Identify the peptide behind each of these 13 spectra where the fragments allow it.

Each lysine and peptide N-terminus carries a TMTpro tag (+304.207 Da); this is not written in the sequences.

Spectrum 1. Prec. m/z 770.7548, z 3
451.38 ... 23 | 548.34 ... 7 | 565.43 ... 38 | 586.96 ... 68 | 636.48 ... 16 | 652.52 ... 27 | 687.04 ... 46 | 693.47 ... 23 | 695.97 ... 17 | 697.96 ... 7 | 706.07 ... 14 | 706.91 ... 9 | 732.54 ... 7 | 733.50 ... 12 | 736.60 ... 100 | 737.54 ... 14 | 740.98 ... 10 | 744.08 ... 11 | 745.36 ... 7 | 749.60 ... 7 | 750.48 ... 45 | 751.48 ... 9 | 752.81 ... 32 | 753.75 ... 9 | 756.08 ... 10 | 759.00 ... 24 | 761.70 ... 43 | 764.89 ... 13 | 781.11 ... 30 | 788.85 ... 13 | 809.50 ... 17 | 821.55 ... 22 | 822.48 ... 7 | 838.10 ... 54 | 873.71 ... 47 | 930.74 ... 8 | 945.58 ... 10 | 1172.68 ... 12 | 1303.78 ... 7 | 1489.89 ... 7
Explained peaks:
| m/z | ion |
|---|---|
| 451.38 | y1 |
| 548.34 | y2-NH3 |
| 565.43 | y2 |
| 586.96 | b8 2+ |
| 636.48 | y3 |
| 652.52 | b9 2+ |
| 687.04 | b10-H2O 2+ |
| 693.47 | y4 |
| 695.97 | b10 2+ |
| 732.54 | y5-H2O |
| 733.50 | y5-NH3 |
| 736.60 | b11-H2O 2+ |
| 745.36 | b11 2+ |
| 750.48 | y5 |
| 751.48 | y5 isotope |
| 764.89 | precursor-H2O 3+ |
| 781.11 | b12 2+ |
| 809.50 | b13 2+ |
| 821.55 | y6 |
| 822.48 | y6 isotope |
| 838.10 | b14 2+ |
| 873.71 | b15 2+ |
| 930.74 | b16 2+ |
| 945.58 | b6 |
| 1172.68 | b8 |
| 1303.78 | b9 |
| 1489.89 | b11 |
Candidates, best first:
- GQNNNLNIMSVAGGANK	99%

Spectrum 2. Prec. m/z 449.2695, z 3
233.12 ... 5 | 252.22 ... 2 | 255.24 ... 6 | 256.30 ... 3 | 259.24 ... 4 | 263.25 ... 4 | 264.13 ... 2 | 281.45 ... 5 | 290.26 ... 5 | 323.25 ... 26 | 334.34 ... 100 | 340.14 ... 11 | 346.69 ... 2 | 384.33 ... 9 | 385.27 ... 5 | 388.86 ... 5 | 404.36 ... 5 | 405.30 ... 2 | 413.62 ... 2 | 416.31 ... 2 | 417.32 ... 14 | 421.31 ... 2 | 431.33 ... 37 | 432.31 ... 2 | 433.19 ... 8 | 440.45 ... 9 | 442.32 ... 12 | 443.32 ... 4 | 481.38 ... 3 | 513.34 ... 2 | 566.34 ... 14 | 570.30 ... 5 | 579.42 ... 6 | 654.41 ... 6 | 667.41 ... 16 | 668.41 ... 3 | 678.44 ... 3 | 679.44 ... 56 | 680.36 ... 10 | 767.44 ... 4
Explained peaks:
| m/z | ion |
|---|---|
| 334.34 | y7 2+ or a1 |
| 340.14 | b4 2+ |
| 388.86 | b5 2+ |
| 417.32 | b6 2+ |
| 442.32 | y4 |
| 443.32 | y4 isotope |
| 481.38 | b8 2+ |
| 513.34 | y5 |
| 566.34 | b3 |
| 570.30 | y6 |
| 667.41 | y7 |
| 668.41 | y7 isotope |
| 679.44 | b4 |
| 680.36 | b4 isotope |
Candidates, best first:
- GGFLPGAGPLR	95%

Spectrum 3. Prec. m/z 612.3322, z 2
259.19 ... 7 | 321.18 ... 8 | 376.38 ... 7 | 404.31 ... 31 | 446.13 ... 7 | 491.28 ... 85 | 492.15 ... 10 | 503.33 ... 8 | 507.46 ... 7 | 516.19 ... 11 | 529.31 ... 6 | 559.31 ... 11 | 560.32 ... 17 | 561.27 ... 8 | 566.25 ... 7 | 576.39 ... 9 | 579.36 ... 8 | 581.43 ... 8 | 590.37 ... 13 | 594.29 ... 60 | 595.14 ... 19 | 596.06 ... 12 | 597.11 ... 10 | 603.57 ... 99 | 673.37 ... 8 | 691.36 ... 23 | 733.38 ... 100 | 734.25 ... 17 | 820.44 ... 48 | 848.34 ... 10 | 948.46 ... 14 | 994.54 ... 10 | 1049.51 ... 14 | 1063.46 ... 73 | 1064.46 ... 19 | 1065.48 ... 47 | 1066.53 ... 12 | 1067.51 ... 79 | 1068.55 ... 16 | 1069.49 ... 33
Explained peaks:
| m/z | ion |
|---|---|
| 259.19 | y2-NH3 |
| 376.38 | b1 |
| 404.31 | y3 |
| 491.28 | b2 |
| 492.15 | b2 isotope |
| 516.19 | y4-NH3 |
| 560.32 | b3-H2O |
| 603.57 | precursor-H2O 2+ |
| 673.37 | b4-H2O |
| 691.36 | b4 |
| 733.38 | y6 |
| 734.25 | y6 isotope |
| 820.44 | b5 |
| 848.34 | y7 |
| 948.46 | b6 |
| 1049.51 | b7 |
Candidates, best first:
- ADSLEQTR	95%

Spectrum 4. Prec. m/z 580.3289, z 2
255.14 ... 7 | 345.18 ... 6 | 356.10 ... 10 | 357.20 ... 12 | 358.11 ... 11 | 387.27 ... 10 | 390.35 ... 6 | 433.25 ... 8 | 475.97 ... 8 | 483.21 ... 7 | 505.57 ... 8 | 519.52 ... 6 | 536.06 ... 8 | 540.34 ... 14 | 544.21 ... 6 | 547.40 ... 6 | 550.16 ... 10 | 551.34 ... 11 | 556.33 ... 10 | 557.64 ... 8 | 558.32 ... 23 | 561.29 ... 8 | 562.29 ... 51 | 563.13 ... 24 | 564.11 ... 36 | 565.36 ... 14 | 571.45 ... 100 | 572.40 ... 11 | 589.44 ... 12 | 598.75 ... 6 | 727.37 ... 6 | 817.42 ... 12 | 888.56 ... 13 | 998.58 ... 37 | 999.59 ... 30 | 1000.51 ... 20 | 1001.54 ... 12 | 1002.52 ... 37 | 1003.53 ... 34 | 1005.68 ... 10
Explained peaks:
| m/z | ion |
|---|---|
| 255.14 | y2-NH3 |
| 433.25 | b1 |
| 544.21 | b2-NH3 |
| 561.29 | b2 |
| 571.45 | precursor-H2O 2+ |
| 727.37 | y6 |
| 817.42 | b4 |
| 888.56 | b5 |
Candidates, best first:
- QQQQAPR	60%

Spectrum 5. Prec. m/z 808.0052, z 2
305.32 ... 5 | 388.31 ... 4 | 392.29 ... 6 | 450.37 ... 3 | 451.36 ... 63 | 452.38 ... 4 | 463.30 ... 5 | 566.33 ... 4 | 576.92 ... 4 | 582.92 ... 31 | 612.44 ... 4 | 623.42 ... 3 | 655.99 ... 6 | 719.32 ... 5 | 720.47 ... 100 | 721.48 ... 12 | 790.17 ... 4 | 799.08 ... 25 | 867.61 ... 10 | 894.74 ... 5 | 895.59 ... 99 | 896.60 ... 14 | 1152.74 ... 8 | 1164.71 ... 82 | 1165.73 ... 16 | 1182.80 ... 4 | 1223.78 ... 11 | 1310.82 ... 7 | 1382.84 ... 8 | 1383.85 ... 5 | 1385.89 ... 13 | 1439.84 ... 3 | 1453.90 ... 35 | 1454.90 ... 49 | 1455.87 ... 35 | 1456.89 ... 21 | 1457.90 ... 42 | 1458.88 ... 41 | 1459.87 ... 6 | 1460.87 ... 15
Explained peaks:
| m/z | ion |
|---|---|
| 392.29 | b1 |
| 451.36 | y1 |
| 452.38 | y1 isotope |
| 463.30 | b2 |
| 566.33 | y2 |
| 576.92 | y5 2+ |
| 582.92 | b6 2+ |
| 612.44 | y6 2+ |
| 623.42 | y3 |
| 720.47 | y4 |
| 721.48 | y4 isotope |
| 799.08 | precursor-H2O 2+ |
| 867.61 | a3 |
| 895.59 | b3 |
| 896.60 | b3 isotope |
| 1152.74 | y5 |
| 1164.71 | b6 |
| 1165.73 | b6 isotope |
| 1223.78 | y6 |
Candidates, best first:
- SAKPGDK	90%

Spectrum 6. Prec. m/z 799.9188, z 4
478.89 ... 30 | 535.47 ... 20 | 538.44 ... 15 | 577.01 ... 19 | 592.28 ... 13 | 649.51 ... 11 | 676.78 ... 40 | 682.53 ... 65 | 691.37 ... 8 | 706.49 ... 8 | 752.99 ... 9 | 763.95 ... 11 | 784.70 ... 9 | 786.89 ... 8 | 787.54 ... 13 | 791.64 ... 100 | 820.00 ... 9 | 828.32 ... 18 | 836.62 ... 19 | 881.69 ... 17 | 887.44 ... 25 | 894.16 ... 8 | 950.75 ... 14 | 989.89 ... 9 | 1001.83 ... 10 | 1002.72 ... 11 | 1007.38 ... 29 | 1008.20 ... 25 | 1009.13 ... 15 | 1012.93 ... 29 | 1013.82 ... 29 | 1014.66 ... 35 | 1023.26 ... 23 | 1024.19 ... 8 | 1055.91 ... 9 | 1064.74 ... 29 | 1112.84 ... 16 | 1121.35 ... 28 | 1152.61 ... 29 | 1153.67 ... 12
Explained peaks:
| m/z | ion |
|---|---|
| 478.89 | b6 2+ |
| 535.47 | b7 2+ |
| 538.44 | y2 |
| 592.28 | b8 2+ |
| 649.51 | b9 2+ |
| 682.53 | b13 3+ |
| 691.37 | b4 |
| 706.49 | b10 2+ |
| 752.99 | b15 3+ |
| 820.00 | b17 3+ |
| 828.32 | b5 |
| 836.62 | y10 2+ |
| 950.75 | y12 2+ |
| 1007.38 | y13 2+ |
| 1023.26 | b13 2+ |
| 1064.74 | y14 2+ |
| 1121.35 | y15 2+ |
| 1152.61 | y8 |
| 1153.67 | y8 isotope |
Candidates, best first:
- QGSNHQLNNNNSKPNSNSDSK	99%

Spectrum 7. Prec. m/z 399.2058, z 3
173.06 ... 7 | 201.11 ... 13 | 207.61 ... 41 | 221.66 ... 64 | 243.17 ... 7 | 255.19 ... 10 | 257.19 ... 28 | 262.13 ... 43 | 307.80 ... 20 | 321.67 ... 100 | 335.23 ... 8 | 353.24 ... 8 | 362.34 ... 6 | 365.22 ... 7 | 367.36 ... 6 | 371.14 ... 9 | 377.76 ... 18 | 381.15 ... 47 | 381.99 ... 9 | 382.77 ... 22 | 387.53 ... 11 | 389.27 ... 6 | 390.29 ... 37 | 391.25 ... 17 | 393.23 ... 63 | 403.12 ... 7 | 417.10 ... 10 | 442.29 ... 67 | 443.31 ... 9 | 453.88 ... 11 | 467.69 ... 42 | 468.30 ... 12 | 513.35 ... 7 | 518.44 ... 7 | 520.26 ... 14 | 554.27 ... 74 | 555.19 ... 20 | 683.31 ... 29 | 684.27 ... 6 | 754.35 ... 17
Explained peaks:
| m/z | ion |
|---|---|
| 221.66 | b1 2+ |
| 257.19 | b2 2+ |
| 262.13 | y2 |
| 321.67 | b3 2+ |
| 377.76 | y6 2+ |
| 391.25 | y3 |
| 393.23 | precursor-H2O 3+ |
| 403.12 | b4 2+ |
| 442.29 | b1 |
| 443.31 | b1 isotope |
| 467.69 | b5 2+ |
| 513.35 | b2 |
| 554.27 | y4 |
| 555.19 | y4 isotope |
| 683.31 | y5 |
| 684.27 | y5 isotope |
| 754.35 | y6 |
Candidates, best first:
- HAEYESR	85%

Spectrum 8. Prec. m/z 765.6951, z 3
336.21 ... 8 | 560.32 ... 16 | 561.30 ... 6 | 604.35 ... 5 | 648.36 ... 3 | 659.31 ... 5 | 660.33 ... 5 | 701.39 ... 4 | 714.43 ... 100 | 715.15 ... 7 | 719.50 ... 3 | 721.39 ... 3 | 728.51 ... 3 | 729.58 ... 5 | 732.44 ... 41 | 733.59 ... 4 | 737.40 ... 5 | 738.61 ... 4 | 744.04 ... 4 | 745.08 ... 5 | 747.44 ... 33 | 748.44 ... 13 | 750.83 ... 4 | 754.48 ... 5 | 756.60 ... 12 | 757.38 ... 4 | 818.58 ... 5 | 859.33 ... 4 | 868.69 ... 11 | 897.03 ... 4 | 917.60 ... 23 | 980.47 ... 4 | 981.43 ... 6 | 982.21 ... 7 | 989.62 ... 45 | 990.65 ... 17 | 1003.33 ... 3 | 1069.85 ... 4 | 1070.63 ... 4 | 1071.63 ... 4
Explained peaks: -
Candidates, best first: not identified

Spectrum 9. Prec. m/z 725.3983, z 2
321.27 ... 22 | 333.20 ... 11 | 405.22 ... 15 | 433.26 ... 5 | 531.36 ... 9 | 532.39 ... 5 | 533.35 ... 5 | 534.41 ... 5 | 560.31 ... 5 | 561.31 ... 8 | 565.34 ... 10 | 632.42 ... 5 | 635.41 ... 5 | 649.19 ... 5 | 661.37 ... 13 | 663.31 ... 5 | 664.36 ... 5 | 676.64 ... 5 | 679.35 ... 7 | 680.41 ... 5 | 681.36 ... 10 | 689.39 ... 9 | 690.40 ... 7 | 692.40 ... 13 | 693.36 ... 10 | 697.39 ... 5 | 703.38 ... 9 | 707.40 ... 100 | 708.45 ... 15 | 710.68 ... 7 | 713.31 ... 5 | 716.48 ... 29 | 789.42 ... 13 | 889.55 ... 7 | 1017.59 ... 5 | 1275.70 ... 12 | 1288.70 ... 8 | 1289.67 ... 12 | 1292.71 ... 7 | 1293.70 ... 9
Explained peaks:
| m/z | ion |
|---|---|
| 405.22 | a1 |
| 433.26 | b1 |
| 561.31 | y5 |
| 661.37 | b3 |
| 716.48 | precursor-H2O 2+ |
| 789.42 | y7 |
| 889.55 | b5 |
| 1017.59 | y9 |
| 1275.70 | b9 |
Candidates, best first:
- QIDVETVADR	85%

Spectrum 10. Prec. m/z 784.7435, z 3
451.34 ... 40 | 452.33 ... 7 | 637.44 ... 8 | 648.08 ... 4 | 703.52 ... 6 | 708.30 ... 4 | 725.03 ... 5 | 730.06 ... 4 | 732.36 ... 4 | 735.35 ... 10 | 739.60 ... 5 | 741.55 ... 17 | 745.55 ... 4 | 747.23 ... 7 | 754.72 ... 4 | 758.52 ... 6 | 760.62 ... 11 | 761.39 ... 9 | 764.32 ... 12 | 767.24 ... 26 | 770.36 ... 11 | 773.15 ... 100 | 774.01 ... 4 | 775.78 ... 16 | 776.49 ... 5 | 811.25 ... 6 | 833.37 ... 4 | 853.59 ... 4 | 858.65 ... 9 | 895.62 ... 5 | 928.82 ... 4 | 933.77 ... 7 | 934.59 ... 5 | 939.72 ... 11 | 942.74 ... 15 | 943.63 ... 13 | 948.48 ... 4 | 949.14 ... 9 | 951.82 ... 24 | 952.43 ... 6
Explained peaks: -
Candidates, best first: no peptide assigned

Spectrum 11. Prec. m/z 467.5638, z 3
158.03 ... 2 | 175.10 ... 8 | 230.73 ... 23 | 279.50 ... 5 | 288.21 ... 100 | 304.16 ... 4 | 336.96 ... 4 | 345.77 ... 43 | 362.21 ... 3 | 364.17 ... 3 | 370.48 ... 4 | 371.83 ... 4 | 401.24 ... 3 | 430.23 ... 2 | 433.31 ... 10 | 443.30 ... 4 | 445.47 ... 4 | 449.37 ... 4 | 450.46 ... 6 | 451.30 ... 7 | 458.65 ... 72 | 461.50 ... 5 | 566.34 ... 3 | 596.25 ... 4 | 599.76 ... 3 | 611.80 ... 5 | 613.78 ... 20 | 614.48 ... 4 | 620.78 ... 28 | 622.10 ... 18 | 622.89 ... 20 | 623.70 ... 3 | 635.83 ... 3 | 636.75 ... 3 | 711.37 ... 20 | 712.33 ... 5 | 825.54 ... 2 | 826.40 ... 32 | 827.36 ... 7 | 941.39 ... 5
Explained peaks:
| m/z | ion |
|---|---|
| 175.10 | y1 |
| 230.73 | y3 2+ or y5 3+ |
| 288.21 | y4 2+ |
| 304.16 | y2 |
| 345.77 | y5 2+ |
| 362.21 | b1 |
| 433.31 | b2 |
| 443.30 | y3-NH3 |
| 596.25 | b3 |
| 613.78 | b8 2+ |
| 711.37 | b4 |
| 712.33 | b4 isotope |
| 826.40 | b5 |
| 827.36 | b5 isotope |
| 941.39 | b6 |
Candidates, best first:
- GAYDDDRER	98%

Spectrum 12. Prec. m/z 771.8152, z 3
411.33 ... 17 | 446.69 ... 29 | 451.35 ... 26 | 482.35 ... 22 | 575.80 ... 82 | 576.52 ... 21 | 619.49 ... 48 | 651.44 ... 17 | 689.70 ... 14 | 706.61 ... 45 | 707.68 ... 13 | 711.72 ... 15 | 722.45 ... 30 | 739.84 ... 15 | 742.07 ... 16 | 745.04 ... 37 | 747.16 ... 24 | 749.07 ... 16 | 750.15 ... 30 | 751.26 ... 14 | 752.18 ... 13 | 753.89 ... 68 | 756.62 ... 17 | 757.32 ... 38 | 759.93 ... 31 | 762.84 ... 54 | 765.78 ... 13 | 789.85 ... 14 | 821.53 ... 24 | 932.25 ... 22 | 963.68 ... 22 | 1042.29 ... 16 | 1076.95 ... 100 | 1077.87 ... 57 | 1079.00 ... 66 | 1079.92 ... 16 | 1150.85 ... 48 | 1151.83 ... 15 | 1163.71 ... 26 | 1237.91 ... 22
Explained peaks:
| m/z | ion |
|---|---|
| 411.33 | b6 2+ |
| 446.69 | b7 2+ |
| 451.35 | y1 or a2 |
| 482.35 | b8 2+ |
| 619.49 | y6 2+ |
| 651.44 | b4 |
| 711.72 | y8 2+ |
| 722.45 | b5 |
| 747.16 | y9 2+ |
| 821.53 | b6 |
| 932.25 | b14 2+ |
| 963.68 | b8 |
| 1150.85 | y5 |
| 1151.83 | y5 isotope |
| 1163.71 | b10 |
| 1237.91 | y6 |
Candidates, best first:
- SSTAAVAAISPGIKK	98%

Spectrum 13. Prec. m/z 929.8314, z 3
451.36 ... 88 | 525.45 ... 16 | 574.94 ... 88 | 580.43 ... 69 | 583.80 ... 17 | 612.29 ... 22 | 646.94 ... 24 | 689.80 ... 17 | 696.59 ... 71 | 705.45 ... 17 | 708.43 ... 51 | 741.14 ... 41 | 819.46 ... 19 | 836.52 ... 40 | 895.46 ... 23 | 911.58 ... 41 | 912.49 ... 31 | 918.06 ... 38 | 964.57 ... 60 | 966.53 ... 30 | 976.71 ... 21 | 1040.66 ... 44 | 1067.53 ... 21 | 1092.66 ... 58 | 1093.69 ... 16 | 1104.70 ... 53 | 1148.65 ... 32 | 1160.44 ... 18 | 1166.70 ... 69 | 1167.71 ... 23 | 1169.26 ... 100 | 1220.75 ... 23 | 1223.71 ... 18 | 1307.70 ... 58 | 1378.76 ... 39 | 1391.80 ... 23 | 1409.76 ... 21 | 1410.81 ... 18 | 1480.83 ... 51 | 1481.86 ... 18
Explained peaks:
| m/z | ion |
|---|---|
| 451.36 | y1 |
| 580.43 | y2 |
| 612.29 | b10 2+ |
| 646.94 | b11-H2O 2+ |
| 689.80 | y9 2+ |
| 696.59 | b12-H2O 2+ |
| 705.45 | b12 2+ |
| 708.43 | y3 |
| 741.14 | b13 2+ |
| 819.46 | y4-NH3 |
| 836.52 | y4 |
| 895.46 | b6 |
| 911.58 | y14 2+ |
| 964.57 | y5 |
| 966.53 | b7 |
| 976.71 | b17 2+ |
| 1040.66 | b18 2+ |
| 1067.53 | b8 |
| 1092.66 | y6 |
| 1093.69 | y6 isotope |
| 1104.70 | b19 2+ |
| 1166.70 | b9 |
| 1167.71 | b9 isotope |
| 1169.26 | b20 2+ |
| 1220.75 | y7 |
| 1223.71 | b10 |
| 1307.70 | y8 |
| 1378.76 | y9 |
| 1391.80 | b12-H2O |
| 1409.76 | b12 |
| 1410.81 | b12 isotope |
| 1480.83 | b13 |
| 1481.86 | b13 isotope |
Candidates, best first:
- VAESGFATVGSVASQQQQQEK	99%

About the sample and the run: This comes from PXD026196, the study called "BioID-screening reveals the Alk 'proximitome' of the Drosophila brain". Sample from Drosophila melanogaster. The study maps proteins in proximity to the receptor tyrosine kinase Alk in the Drosophila larval brain by in vivo proximity labelling with BirA*, TurboID and miniTurbo fused to endogenous Alk via CRISPR/Cas9 knock-in. Biotinylated proteins were enriched on streptavidin and quantified by multiplexed TMTpro LC-MS/MS against control brains. Experimental condition: material: larval brain; extract: streptavidin pull-down of biotinylated proteins. Cleavage enzyme: trypsin. These are CID spectra acquired on Orbitrap Fusion Lumos. Fragments were measured at unit resolution, so match them within 0.5 m/z.